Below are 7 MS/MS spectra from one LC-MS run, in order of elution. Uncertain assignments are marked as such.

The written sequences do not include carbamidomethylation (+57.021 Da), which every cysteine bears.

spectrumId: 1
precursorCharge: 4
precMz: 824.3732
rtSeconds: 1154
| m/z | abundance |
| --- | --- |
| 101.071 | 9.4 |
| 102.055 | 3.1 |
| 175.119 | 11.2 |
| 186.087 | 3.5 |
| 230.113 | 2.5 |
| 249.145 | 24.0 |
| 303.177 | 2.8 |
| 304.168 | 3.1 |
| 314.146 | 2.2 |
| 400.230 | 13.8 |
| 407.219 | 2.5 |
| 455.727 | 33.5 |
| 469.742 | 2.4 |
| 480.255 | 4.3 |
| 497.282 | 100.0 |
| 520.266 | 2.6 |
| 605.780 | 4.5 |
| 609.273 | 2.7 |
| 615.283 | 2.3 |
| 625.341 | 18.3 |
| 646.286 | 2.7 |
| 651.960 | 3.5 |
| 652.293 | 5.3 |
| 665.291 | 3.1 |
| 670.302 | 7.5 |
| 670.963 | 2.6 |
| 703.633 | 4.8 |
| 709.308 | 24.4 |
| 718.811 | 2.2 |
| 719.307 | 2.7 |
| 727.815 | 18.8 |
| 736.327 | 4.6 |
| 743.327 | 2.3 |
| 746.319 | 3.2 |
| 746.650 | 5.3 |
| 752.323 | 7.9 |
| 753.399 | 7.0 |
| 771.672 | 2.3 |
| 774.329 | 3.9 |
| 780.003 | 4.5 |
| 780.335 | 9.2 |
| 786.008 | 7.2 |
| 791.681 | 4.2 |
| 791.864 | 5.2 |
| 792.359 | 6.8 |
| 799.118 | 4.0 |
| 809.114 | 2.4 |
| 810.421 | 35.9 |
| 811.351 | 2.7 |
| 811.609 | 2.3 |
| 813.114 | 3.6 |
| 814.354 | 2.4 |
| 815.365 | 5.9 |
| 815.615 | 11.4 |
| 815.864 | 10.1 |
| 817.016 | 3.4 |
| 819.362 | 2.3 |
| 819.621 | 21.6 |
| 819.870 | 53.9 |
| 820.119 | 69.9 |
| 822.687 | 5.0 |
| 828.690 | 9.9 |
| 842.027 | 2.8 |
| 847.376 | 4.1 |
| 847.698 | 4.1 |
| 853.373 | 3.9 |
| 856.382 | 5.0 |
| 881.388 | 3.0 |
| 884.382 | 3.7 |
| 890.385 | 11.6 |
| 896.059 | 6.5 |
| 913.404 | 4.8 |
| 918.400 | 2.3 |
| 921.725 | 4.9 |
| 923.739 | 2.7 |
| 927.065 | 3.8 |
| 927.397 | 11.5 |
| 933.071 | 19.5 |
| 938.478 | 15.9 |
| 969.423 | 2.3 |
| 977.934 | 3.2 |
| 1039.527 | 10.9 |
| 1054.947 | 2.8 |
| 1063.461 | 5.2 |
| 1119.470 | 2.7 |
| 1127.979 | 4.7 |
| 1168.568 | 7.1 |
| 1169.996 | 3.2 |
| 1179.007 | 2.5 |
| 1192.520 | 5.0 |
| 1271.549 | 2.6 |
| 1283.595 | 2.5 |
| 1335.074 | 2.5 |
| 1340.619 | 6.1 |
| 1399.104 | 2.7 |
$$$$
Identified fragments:
y4: 497.282
precursor-NH3^4+i: 820.119
precursor-NH3^4: 819.870
y7: 810.421
b7^2: 455.727
b18^3: 709.308
y4^2: 249.145
precursor-H2O^4: 819.621
b24^3: 933.071
b12^2: 727.815
y5: 625.341
y8: 938.478
y3: 400.230
b23^3: 890.385
y1: 175.119
y9: 1039.527
b21^3: 828.690
a1: 101.071
b19^3: 752.323
b11^2: 670.302
b20^3: 786.008
y10: 1168.568
y6: 753.399
y12: 1340.619
y17^3: 652.293
b13^2: 791.864
b18^2: 1063.461
b14^2: 856.382
y21^2: 1192.520
b15^2: 913.404
b19^2: 1127.979
b10^2: 605.780
y4-NH3: 480.255
b22^3: 847.698
b14-H2O^2: 847.376
internal-QG: 186.087
b16^3: 651.960
b20-NH3^2: 1169.996
imm. E: 102.055
y2: 303.177
b18-NH3^2: 1054.947
b12-NH3^2: 719.307
b24^2: 1399.104
b19-NH3^2: 1119.470
b15^3: 609.273
y9^2: 520.266
b17^3: 670.963
b23^2: 1335.074
internal-TQ: 230.113
y11: 1283.595
y8^2: 469.742
y17-NH3^2: 969.423
internal-QGQ: 314.146
b12-H2O^2: 718.811
First choice: QRQPREDGNEEDKENQGDETQGQQPPQR at M+1
Match confidence: 85%
Competing matches: something else, 15%

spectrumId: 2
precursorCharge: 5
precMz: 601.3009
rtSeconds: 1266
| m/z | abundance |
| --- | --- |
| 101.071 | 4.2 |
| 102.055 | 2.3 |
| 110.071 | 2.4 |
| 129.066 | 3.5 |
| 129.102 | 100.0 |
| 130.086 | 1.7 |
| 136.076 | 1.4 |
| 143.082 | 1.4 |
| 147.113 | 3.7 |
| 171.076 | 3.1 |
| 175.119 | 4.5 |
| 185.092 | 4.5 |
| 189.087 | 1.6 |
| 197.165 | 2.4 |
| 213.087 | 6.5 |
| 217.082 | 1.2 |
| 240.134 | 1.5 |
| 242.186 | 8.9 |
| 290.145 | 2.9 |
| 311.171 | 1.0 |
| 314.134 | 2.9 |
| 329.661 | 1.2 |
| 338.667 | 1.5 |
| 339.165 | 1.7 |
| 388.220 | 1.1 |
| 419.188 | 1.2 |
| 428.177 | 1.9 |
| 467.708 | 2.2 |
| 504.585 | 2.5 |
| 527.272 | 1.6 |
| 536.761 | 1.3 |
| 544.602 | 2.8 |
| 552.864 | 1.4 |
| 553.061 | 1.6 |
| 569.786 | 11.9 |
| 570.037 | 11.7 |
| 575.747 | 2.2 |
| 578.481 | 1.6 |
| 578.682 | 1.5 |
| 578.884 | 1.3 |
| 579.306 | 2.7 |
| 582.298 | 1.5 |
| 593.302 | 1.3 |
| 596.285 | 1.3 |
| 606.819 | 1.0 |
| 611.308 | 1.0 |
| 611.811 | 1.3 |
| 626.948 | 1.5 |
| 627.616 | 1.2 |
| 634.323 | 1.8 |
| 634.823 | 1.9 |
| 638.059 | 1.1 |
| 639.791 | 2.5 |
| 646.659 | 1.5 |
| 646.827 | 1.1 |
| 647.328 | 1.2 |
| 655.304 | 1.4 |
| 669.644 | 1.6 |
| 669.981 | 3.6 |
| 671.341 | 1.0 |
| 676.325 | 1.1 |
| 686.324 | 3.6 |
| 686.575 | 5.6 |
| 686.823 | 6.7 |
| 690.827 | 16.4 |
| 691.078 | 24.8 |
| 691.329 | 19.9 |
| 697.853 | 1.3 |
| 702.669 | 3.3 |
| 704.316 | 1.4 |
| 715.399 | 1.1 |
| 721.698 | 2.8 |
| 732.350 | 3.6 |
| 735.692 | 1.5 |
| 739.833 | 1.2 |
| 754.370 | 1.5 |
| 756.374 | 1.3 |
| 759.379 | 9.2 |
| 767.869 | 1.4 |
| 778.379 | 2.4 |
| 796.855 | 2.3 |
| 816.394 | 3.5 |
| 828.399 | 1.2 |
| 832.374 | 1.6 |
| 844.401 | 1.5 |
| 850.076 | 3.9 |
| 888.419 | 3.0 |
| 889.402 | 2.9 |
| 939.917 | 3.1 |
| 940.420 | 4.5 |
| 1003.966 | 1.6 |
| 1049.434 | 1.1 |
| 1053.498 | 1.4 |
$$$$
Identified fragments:
b2: 242.186
y1: 175.119
y16^2+i: 940.420
y23^3: 850.076
y17^3+i: 669.981
y22^3: 816.394
y18^3: 702.669
y16^2: 939.917
y24^3: 888.419
y15^2: 889.402
y2: 290.145
y10^2: 639.791
y21^3: 778.379
imm. E: 102.055
y13^2: 796.855
y7^2: 467.708
y9^2: 575.747
y5^2+i: 339.165
y17^2: 1003.966
y25^5+i: 553.061
y17^3: 669.644
y26^5: 578.481
y14^2: 832.374
y19^3: 735.692
y5^2: 338.667
y26^5+i: 578.682
y16^3: 626.948
y18^2: 1053.498
y25^5: 552.864
y11^2: 704.316
y26^5+2i: 578.884
y12^2: 739.833
y5-H2O^2: 329.661
y3: 419.188
y5: 676.325
y8: 1049.434
First choice: IKPDTNGAVVKTNANAEKTDEEEKEDR at M+1
Match confidence: 90%

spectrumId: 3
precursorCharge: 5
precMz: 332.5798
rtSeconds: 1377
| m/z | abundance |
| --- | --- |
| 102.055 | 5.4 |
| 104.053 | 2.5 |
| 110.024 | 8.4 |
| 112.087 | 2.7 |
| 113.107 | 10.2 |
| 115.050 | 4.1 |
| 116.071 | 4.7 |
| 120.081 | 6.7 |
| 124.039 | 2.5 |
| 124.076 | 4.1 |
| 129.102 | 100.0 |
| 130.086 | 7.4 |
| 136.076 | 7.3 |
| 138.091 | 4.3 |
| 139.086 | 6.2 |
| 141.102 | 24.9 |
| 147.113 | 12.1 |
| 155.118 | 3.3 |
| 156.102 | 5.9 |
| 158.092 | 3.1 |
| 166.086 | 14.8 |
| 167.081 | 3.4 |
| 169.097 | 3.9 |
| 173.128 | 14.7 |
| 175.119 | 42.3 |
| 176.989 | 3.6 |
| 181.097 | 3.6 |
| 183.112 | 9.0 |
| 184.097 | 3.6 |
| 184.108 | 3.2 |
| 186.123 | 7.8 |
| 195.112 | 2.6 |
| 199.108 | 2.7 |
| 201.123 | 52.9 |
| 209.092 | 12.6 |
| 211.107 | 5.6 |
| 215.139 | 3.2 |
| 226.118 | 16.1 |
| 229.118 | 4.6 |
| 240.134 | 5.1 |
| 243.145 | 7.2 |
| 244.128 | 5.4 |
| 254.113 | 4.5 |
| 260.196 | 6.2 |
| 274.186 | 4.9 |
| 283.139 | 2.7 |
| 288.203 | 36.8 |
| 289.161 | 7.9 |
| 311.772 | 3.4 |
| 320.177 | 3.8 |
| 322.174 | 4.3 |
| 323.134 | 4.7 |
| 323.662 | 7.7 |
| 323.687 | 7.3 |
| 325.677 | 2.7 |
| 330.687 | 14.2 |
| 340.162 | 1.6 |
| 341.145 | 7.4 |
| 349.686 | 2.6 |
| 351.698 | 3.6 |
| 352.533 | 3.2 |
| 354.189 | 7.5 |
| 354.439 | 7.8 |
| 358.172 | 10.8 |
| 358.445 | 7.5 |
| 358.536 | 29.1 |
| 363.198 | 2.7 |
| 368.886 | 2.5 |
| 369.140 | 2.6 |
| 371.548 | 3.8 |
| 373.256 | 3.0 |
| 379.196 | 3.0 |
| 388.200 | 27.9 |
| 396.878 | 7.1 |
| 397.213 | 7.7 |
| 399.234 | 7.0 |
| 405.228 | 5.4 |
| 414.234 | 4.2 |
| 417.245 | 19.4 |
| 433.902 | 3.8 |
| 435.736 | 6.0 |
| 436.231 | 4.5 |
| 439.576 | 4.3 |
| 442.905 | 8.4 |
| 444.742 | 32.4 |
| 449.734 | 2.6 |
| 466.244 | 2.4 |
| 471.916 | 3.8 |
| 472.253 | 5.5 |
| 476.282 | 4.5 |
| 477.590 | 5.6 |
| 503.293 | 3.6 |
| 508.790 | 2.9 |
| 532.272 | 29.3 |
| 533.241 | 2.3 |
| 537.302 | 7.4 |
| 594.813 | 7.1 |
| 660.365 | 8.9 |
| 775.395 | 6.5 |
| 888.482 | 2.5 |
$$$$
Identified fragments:
a2: 201.123
y1: 175.119
y2: 288.203
y7^2: 444.742
y4: 532.272
y9^3: 358.536
y6^2: 388.200
y3: 417.245
y5^2: 330.687
internal-NKD: 358.172
y5: 660.365
internal-GK: 186.123
y10^3+i: 397.213
y9^2: 537.302
internal-NK: 243.145
y10^2: 594.813
y10^3: 396.878
y3-H2O: 399.234
y6: 775.395
y7-H2O^2: 435.736
y12^3: 477.590
b2-H2O: 211.107
internal-KD: 244.128
imm. E: 102.055
b2: 229.118
y7-NH3^2: 436.231
y11^3: 439.576
y5-NH3^2: 322.174
internal-DGKL: 414.234
y1-NH3: 158.092
y6-H2O^2: 379.196
y8^2: 508.790
imm. R-NH3: 112.087
y7: 888.482
First choice: DLNKDGKLDKDEIR
Match confidence: 99%

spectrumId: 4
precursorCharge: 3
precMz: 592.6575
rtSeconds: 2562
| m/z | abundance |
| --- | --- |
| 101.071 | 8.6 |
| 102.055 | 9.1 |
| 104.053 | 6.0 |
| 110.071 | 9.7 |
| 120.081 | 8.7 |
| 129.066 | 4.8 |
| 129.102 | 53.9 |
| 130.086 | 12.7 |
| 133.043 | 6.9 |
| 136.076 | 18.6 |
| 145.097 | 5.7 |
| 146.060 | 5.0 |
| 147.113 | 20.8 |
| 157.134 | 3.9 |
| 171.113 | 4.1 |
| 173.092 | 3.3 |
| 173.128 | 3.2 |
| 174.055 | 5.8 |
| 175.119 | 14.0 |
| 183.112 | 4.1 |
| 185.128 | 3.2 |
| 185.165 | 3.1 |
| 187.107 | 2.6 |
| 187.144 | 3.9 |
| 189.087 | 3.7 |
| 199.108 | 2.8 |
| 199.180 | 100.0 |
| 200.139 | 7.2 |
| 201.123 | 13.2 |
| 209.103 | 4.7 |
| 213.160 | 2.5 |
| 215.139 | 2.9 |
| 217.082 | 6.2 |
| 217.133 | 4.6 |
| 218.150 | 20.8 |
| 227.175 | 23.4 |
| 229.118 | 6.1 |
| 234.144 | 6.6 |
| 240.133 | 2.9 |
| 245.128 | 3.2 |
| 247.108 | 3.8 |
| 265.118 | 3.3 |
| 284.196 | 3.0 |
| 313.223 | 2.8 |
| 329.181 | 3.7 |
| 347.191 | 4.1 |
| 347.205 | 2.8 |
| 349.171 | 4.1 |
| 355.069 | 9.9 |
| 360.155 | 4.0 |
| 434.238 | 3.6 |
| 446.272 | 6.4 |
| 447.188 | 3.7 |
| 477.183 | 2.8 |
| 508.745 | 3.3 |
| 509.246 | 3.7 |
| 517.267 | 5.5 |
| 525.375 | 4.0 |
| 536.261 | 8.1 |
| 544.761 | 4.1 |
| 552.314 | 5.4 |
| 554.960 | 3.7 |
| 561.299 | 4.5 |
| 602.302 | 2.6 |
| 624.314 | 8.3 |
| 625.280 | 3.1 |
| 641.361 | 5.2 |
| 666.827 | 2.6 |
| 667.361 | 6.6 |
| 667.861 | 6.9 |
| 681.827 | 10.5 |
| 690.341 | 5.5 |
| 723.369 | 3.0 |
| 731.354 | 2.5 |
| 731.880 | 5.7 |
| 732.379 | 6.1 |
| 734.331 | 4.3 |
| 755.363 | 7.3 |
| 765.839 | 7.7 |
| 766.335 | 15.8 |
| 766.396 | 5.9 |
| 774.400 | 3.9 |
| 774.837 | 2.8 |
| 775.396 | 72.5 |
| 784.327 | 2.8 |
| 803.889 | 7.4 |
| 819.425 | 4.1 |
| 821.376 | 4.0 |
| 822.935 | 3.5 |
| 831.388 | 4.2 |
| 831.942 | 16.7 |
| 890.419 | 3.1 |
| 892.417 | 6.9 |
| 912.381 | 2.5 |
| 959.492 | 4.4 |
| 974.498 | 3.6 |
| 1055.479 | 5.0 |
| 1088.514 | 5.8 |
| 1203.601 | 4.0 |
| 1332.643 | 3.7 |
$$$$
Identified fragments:
a2: 199.180
y13^2: 775.396
y1-H2O: 129.102
b2: 227.175
y1: 147.113
y2: 218.150
y14^2: 831.942
y2-NH3: 201.123
y1-NH3: 130.086
imm. E: 102.055
imm. F: 120.081
y2-H2O: 200.139
y11^2+i: 667.861
y11^2: 667.361
internal-SE: 217.082
internal-ID: 229.118
y12^2+i: 732.379
y13-H2O^2: 766.396
y12^2: 731.880
y13^3: 517.267
y9^2: 552.314
internal-PF-CO: 217.133
y3: 347.191
y7: 819.425
y3-H2O: 329.181
y14^3: 554.960
internal-SE-CO: 189.087
y14-H2O^2: 822.935
internal-PF: 245.128
y12-NH3^2: 723.369
First choice: LLSETEKRPFIDEAK
Match confidence: 99%

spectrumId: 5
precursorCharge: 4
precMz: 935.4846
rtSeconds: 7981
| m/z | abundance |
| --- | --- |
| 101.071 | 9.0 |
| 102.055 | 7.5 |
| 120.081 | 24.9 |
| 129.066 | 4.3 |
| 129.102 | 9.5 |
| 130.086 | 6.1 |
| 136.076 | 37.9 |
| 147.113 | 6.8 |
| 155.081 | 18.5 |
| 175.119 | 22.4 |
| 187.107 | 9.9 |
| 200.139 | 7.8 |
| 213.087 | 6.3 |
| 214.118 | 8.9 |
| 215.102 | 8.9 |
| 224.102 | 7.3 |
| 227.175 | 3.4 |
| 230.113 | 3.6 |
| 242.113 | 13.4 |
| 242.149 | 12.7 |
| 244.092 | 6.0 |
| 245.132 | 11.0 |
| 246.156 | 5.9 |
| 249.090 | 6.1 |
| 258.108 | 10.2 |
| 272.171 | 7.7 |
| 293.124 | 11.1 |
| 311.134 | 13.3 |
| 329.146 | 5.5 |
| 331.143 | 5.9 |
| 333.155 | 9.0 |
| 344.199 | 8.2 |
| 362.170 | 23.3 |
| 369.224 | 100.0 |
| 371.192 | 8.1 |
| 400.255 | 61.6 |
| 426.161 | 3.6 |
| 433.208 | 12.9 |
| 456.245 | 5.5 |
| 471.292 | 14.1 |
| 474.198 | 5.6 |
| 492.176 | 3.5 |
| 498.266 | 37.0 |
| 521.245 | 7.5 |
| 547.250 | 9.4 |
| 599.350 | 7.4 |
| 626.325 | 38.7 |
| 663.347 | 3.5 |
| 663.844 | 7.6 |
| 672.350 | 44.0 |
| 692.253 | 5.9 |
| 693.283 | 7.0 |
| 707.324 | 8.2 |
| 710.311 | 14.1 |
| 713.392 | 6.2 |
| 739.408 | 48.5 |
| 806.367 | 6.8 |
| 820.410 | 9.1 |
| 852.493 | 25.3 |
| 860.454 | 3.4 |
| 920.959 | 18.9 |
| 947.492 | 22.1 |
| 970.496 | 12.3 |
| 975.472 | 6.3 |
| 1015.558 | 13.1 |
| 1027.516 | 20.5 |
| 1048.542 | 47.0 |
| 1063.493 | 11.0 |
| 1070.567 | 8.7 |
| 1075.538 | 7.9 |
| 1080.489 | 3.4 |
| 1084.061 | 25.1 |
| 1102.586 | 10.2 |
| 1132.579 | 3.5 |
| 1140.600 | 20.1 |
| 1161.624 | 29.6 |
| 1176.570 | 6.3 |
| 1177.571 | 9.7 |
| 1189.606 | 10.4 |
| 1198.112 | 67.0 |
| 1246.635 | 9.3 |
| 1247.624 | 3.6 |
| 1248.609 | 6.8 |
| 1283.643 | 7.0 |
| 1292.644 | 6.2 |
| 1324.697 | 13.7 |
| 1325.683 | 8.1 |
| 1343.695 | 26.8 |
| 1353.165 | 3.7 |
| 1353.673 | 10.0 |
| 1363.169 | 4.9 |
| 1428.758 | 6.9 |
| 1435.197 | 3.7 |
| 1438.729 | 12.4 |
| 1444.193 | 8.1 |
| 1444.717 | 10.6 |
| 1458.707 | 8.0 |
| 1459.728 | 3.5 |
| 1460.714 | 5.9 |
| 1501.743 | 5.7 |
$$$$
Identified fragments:
y3: 369.224
b21^2: 1198.112
y6: 739.408
y12^2: 672.350
y5: 626.325
imm. Y: 136.076
y4: 498.266
y12: 1343.695
y7: 852.493
b19^2: 1084.061
y1: 175.119
b18^2: 1027.516
b20^2: 1140.600
b16^2: 920.959
internal-PG: 155.081
internal-PGS: 242.113
y8: 1015.558
internal-IQ: 242.149
b17^2: 970.496
internal-QE: 258.108
y9: 1102.586
b25-NH3^2: 1353.673
y11: 1246.635
imm. Q: 101.071
internal-VN: 214.118
b9: 1070.567
y12-H2O: 1325.683
internal-LQE: 371.192
y13: 1458.707
b19-NH3^2: 1075.538
y2: 272.171
y12-H2O^2+i: 663.844
imm. E: 102.055
internal-PGS-H2O: 224.102
internal-DP: 213.087
b6: 713.392
internal-NE: 244.092
internal-PGSS: 329.146
internal-NLLD: 456.245
b26-NH3^2: 1435.197
b25-H2O^2: 1353.165
internal-TQ: 230.113
y12-H2O^2: 663.347
internal-LL: 227.175
First choice: KREDAITQQNTIQNEAVNLLDPGSSYLLQEPPR at M+1
Match confidence: 90%

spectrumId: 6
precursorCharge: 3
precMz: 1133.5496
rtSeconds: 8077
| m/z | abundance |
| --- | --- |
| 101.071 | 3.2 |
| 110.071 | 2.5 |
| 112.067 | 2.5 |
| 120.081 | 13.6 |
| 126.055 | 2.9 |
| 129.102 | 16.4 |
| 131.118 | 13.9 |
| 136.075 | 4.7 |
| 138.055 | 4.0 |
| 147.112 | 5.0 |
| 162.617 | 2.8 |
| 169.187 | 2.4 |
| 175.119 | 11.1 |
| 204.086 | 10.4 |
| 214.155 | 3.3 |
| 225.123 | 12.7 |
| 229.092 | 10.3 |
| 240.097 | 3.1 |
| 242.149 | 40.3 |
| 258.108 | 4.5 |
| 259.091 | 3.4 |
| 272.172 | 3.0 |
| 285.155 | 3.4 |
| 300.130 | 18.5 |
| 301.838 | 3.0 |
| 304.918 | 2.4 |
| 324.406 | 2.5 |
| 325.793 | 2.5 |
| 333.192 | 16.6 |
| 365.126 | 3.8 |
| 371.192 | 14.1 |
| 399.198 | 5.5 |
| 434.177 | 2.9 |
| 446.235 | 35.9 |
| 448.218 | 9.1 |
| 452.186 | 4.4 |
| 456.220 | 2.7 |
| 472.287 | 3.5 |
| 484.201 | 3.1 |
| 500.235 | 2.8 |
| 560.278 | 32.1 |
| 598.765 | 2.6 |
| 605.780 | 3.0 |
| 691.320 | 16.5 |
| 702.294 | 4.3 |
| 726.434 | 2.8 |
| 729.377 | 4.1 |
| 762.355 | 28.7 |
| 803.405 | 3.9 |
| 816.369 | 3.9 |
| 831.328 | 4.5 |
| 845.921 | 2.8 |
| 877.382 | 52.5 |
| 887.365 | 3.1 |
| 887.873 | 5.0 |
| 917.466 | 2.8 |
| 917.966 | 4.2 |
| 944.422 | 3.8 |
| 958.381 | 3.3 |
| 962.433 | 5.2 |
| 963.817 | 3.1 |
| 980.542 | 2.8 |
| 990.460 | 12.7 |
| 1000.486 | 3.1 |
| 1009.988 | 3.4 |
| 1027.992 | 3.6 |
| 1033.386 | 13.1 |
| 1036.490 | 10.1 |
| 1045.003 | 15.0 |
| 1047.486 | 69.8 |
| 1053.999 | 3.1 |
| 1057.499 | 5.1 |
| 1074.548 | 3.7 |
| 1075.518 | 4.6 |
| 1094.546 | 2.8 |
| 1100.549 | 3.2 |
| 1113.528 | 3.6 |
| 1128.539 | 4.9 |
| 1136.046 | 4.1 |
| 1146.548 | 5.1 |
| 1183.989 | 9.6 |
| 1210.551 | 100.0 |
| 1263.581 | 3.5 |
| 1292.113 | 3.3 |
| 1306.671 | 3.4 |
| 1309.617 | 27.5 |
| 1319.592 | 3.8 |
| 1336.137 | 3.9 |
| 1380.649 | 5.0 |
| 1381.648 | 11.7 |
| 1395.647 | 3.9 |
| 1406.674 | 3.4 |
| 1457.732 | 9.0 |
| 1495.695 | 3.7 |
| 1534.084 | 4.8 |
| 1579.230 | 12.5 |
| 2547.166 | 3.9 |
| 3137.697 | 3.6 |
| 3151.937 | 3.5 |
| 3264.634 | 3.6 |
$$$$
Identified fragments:
y11: 1210.551
y10: 1047.486
y8: 877.382
b2: 242.149
y4: 446.235
y5: 560.278
y7: 762.355
y12: 1309.617
internal-NNA: 300.130
y6: 691.320
b19^2: 1045.003
b3: 371.192
imm. F: 120.081
b2-NH3: 225.123
y9: 990.460
y13+i: 1381.648
y1: 175.119
internal-NN: 229.092
b19-NH3^2: 1036.490
internal-NAVY: 448.218
internal-VNNA: 399.198
b9: 1057.499
y13: 1380.649
b10: 1128.539
imm. Y: 136.075
internal-QE: 258.108
b6: 702.294
b8: 944.422
internal-EE: 259.091
internal-NAV: 285.155
a2: 214.155
imm. Q: 101.071
a10: 1100.549
b18-H2O^2: 1000.486
internal-QE-H2O: 240.097
y11^2: 605.780
b4: 500.235
b20^2: 1094.546
First choice: LQEESDLELAKETFGVNNAVYGIDAMNPSSR at M+1
Match confidence: 55%
Competing matches: LQEESDLELAKETFGVNN(+0.98)AVYGIDAMNPSSR, 30%; something else, 15%

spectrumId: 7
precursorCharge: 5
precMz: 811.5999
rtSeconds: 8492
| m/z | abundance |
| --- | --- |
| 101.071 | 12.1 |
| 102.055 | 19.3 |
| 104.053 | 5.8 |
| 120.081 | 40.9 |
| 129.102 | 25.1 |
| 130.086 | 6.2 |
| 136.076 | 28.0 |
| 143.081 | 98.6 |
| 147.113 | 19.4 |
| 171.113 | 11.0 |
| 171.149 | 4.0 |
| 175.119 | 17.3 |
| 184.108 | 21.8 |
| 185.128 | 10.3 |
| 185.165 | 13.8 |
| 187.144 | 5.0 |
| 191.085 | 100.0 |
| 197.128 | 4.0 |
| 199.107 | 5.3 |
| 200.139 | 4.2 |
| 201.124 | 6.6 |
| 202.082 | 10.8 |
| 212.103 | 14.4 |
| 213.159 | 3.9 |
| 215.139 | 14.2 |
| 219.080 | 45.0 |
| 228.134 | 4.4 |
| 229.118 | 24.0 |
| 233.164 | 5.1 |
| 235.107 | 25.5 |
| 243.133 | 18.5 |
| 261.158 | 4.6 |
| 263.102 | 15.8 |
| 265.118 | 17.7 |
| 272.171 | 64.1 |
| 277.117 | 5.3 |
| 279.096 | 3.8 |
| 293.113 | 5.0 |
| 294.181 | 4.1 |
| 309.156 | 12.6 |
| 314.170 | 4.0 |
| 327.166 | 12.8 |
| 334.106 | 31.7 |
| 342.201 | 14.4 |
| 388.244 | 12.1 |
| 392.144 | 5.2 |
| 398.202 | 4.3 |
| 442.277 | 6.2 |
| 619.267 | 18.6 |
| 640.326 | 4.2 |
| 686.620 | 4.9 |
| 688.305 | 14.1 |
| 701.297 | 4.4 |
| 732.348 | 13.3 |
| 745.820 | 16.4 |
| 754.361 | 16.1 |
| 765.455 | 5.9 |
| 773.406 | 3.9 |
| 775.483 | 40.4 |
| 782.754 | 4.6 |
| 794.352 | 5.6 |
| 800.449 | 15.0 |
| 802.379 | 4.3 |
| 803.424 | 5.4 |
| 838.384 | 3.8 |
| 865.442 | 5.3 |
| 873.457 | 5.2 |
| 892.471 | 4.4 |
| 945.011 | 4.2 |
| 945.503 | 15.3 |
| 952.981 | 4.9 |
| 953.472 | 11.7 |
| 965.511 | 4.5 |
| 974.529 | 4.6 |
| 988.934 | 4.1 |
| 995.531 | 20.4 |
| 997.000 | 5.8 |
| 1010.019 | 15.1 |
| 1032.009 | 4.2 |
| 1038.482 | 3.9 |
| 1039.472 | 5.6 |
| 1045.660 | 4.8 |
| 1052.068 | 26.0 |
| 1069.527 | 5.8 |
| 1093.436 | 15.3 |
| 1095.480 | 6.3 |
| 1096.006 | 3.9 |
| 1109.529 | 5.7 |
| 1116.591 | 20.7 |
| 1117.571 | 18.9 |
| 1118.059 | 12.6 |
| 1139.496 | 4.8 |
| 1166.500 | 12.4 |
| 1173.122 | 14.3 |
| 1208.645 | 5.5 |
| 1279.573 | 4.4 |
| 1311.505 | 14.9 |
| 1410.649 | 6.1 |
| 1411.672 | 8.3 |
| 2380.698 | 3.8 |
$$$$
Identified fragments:
a2: 191.085
b2: 219.080
imm. F: 120.081
y6: 775.483
b3: 334.106
imm. Y: 136.076
y18^2: 1052.068
y1-H2O: 129.102
y19^2: 1116.591
y17^2: 995.531
y1: 147.113
imm. E: 102.055
b11: 1311.505
y20^2: 1173.122
internal-PTQ: 327.166
internal-PTQ-H2O: 309.156
imm. Q: 101.071
y6^2: 388.244
y1-NH3: 130.086
y13^2: 765.455
imm. M: 104.053
y21^2: 1208.645
internal-DFE: 392.144
internal-PTQA: 398.202
y16^2: 945.011
internal-PTQALE: 640.326
internal-ALE: 314.170
First choice: SMDFEEAERSEPTQALELTEDDIKEDGIVPLRYVK at M+1
Match confidence: 90%

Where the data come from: Species sampled: Homo sapiens. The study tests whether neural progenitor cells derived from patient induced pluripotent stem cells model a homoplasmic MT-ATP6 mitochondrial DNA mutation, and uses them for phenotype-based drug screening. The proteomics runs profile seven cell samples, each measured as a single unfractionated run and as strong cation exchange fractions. Digestion was done with trypsin. Fragmentation was carried out by HCD.